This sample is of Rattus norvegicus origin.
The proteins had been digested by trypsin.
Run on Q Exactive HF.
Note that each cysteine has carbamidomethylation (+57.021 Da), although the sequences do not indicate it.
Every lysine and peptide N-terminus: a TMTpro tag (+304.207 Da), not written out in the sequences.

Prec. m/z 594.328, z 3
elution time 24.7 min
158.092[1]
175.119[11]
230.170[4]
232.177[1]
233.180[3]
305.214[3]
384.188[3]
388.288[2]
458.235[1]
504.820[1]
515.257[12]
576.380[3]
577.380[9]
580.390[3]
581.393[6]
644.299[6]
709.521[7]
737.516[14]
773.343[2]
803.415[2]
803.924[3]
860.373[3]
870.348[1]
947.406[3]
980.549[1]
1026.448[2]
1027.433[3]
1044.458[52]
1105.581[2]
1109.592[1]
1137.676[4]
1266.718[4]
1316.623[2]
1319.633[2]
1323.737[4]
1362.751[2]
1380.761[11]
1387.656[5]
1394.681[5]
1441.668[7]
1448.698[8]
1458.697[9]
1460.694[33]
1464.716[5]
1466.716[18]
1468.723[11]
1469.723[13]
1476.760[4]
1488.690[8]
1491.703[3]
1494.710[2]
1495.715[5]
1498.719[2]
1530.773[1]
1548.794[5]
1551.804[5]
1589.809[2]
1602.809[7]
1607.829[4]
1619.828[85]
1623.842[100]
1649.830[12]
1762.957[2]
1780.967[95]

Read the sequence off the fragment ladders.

Given a precursor m/z of 594.328 and a charge of 3+, the neutral mass equals 1779.962 Da.

y ladder, starting at 19.018 for water plus a proton, read from the C-terminus:
y1 175.119: +156.101 = R
y? 458.235: +283.116 = maybe P + W; order not shown
y? 515.257: +57.022 = G
y? 644.299: +129.042 = E
y? 773.343: +129.044 = E
y? 860.373: +87.030 = S
y? 947.406: +87.033 = S
y? 1044.458: +97.052 = P
Difference between MH+ and the last y ion: 736.51 = K(+304.21) with the terminal +304.21

The b ions, taken from the N-terminus, build up from a proton (1.007):
b1 737.516: +736.509 = K(+304.21) with the terminal +304.21
b? 1137.676: +400.160 = an unresolved gap
b? 1266.718: +129.042 = E
b? 1323.737: +57.019 = G
b? 1380.761: +57.024 = G
(MH+ - H2O) less the final b ion: 382.20 = an unresolved gap

The complement of y 175.119 lies 226.10 from b 1380.761: maybe E + P; order not shown

From these steps alone: KPSSEEGG[gap 226.10]R.

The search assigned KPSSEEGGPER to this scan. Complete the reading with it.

PE weighs 226.095, for the gap of 226.10.
Total: 1779.961 Da calculated, 1779.962 Da from the precursor.

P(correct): 99%
Matched peaks: 158.09: y1-NH3; 175.12: y1; 305.21: cleaved tag; 384.19: y3-NH3; 458.24: y4; 504.82: b4++; 515.26: y5; 644.30: y6; 709.52: a1; 737.52: b1; 773.34: y7; 803.92: b10++; 860.37: y8; 947.41: y9; 1026.45: y10-H2O; 1027.43: y10-NH3; 1044.46: y10; 1137.68: b5; 1266.72: b6; 1323.74: b7; 1362.75: b8-H2O; 1380.76: b8; 1780.97: parent